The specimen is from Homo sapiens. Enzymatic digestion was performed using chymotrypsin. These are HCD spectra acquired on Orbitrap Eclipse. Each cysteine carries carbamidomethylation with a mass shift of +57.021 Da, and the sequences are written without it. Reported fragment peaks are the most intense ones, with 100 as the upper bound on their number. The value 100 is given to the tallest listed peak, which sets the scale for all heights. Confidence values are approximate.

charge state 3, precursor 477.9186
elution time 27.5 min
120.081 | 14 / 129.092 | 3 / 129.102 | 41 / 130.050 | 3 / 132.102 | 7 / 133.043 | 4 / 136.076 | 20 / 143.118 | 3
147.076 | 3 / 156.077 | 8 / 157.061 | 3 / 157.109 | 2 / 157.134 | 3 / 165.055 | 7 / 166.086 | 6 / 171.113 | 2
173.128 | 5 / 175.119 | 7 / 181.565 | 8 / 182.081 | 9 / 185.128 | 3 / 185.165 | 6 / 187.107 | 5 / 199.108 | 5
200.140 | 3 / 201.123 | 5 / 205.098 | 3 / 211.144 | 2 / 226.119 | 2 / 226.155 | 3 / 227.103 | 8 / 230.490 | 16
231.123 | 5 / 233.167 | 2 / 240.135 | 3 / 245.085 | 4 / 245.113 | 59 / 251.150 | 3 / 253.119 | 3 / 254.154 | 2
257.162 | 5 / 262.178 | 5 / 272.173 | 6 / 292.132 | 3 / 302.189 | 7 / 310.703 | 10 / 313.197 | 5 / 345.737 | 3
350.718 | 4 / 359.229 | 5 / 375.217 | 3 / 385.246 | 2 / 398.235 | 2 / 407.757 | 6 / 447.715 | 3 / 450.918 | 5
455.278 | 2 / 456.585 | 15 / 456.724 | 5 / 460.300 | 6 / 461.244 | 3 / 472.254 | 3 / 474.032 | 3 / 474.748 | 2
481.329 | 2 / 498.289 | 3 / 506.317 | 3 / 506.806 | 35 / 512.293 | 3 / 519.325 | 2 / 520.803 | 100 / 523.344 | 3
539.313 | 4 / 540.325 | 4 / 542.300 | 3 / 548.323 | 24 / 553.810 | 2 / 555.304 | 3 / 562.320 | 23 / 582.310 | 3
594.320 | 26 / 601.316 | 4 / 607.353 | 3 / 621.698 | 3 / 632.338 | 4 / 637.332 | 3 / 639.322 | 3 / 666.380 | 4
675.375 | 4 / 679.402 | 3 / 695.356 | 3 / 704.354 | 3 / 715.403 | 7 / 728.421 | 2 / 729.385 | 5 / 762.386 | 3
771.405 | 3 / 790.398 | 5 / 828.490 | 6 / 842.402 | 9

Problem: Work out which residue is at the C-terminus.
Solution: E, glutamate.

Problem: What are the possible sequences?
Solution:
#1 RLPRPPPPEM[Oxidation]PE - 99%

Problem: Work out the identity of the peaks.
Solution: 245.113 is y2, 523.344 is b4, 262.178 is b4^2, 310.703 is b5^2, 359.229 is b6^2, 407.757 is b7^2, 520.803 is b9^2, 594.320 is b10^2, 130.050 is y1-H2O, 227.103 is y2-H2O, 175.119 is b3-H2O^2, 506.317 is b4-NH3, 302.189 is b5-NH3^2, 350.718 is b6-NH3^2, 512.293 is b9-NH3^2, 456.585 is parent-CH4SO^3

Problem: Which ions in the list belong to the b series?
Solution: b4, b5, b6, b7, b9 and b10.

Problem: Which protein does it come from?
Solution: Solute carrier family 25 member 3 (SLC25A3, Q00325), residues 341 to 352.